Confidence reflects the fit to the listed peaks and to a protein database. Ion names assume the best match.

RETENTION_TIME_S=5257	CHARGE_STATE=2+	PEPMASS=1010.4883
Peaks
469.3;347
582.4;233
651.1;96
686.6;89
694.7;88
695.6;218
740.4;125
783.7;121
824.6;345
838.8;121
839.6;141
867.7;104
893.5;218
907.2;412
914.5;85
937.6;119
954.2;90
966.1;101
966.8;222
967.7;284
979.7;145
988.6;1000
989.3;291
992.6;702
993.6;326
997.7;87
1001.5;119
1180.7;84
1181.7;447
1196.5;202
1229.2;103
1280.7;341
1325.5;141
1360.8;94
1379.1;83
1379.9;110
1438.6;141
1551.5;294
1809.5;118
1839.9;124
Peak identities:
  469.3 y_3 +C(+57.02)QR(+6.02)
  582.4 y_4 +L
  695.6 y_5 +L
  824.6 y_6 +E
  937.6 y_7 +I
  1181.7 y_9 +DE
  1280.7 y_10 +V
  1379.9 y_11 +V
  740.4 b_7
  839.6 b_8 +V
  1196.5 b_11 +DEI
  1325.5 b_12 +E
  1438.6 b_13 +L
  1839.9 b_16 +LC(+57.02)Q
  1001.5 p-H2O^2
Assignment: YYGGAEVVDEIELLC(+57.02)QR(+6.02)
ID confidence: confident, 99%
Formula: C82[13C]6H136N22O30S
Theoretical neutral mass: 2018.9715 Da
Mass error: -4.7 ppm
Backbone bonds with an ion: 9 of 16
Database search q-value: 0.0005
Protein match: Serine hydroxymethyltransferase, mitochondrial (Shmt2, Q9CZN7)

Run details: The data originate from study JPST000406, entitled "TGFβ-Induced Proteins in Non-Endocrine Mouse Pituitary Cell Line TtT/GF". Organism of origin: Mus musculus. The sample: strain: TtT/GF; material: cultured cells; silac mix: vehicle (light) and TGFβ (heavy); fraction: fraction 2. The enzyme used for digestion was trypsin. Note that the instrument was LTQ Orbitrap. The fragment scans are low resolution (about ±0.5 m/z).